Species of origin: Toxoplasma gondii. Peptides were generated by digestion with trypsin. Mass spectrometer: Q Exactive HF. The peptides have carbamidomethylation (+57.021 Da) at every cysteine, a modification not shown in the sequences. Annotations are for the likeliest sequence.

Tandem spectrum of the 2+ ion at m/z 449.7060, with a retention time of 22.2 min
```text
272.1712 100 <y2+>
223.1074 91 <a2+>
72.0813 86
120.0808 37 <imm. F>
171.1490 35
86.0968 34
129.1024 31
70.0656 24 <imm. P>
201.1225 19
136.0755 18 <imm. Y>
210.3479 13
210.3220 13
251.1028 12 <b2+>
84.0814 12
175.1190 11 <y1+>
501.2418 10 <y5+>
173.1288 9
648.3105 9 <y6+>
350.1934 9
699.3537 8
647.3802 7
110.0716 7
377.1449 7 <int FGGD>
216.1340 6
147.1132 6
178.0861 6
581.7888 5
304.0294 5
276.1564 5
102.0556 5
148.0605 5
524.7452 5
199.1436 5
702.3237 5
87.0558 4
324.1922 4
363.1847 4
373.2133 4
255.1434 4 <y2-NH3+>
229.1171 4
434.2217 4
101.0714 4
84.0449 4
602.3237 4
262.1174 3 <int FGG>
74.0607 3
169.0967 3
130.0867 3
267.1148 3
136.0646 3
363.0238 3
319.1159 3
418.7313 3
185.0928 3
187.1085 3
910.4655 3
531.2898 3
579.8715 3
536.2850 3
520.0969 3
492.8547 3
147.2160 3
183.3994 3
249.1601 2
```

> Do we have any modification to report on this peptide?
None.

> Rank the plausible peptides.
SYFGGDPR
Est. probability: 90%

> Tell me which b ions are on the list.
b2.

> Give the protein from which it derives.
Alanine--tRNA ligase (TGME49_219540, S8EMZ1), residues 398 to 405.

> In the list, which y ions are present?
y1, y2, y5 and y6.

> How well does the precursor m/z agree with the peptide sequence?
Calculated m/z: 449.7063; error: -0.7 ppm.